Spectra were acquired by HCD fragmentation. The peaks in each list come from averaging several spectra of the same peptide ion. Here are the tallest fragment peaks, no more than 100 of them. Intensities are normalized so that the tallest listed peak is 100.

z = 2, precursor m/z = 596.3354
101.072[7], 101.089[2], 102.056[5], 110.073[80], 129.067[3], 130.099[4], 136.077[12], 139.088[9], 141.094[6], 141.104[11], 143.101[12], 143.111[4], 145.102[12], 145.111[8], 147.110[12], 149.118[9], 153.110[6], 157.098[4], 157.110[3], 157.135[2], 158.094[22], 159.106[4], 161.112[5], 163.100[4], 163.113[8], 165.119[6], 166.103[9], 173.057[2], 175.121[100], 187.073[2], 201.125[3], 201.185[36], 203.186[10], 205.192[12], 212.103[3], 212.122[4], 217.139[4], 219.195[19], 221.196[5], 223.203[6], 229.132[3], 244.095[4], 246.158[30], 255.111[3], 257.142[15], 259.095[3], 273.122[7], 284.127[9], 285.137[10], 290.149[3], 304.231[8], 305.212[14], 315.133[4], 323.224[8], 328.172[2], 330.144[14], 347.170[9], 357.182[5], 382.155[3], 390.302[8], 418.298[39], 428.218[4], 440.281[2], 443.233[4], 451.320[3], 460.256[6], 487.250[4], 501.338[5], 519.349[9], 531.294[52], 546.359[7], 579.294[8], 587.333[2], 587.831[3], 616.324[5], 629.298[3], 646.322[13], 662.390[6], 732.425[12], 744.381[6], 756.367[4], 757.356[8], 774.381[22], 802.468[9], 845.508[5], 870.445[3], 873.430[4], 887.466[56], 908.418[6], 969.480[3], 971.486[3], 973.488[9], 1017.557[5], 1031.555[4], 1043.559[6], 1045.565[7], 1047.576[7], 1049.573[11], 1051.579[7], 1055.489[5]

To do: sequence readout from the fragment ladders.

Precursor neutral mass is 1190.656 Da (m/z 596.3354, charge state 2+).

The y-ion series, read from the C-terminus, with a start of 19.018 (water plus a proton):
y1 175.121: +156.103 = R
y2 290.149: +115.028 = D
y3 347.170: +57.021 = G
y4 460.256: +113.086 = L/I
y5 531.294: +71.038 = A
y6 646.322: +115.028 = D
y7 774.381: +128.059 = Q
Subtract the last y ion from the whole peptide (MH+): 417.28 = L/I with the terminal +304.21

b series, read from the N-terminus, beginning at a proton (1.007):
b1 418.298: +417.291 = L/I with the terminal +304.21
b2 546.359: +128.061 = Q
b(n) 732.425: +186.066 = possibly W, or A + D, or E + G (order not shown)
b(n) 845.508: +113.083 = L/I
b(n) 1017.557: +172.049 = possibly D + G (order not shown)
The gap from the last b ion to the whole peptide (MH+, less water) is 156.10, which corresponds to R

(+304.21)-LQDALGDR is the matched peptide, and its calculated mass is 1190.656 Da. The ladders do not distinguish L from I.

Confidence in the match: very strong, 99%
Identified fragments: 175.121 y(1) | 531.294 y(5) | 418.298 b(1) | 158.094 y(1)-NH3 | 774.381 y(7) | 257.142 y(5)-H2O++ | 330.144 y(3)-NH3 | 305.212 tag ion | 646.322 y(6) | 732.425 b(4) | 347.170 y(3) | 757.356 y(7)-NH3 | 390.302 a(1) | 546.359 b(2) | 101.072 imm(Q) | 273.122 y(2)-NH3 | 460.256 y(4) | 1017.557 b(7) | 357.182 internal DALG | 845.508 b(5) | 315.133 internal QDA | 443.233 y(4)-NH3 | 428.218 internal QDAL | 756.367 y(7)-H2O | 290.149 y(2) | 629.298 y(6)-NH3 | 587.831 p-NH3++ | 157.110 y(1)-H2O | 587.333 p-H2O++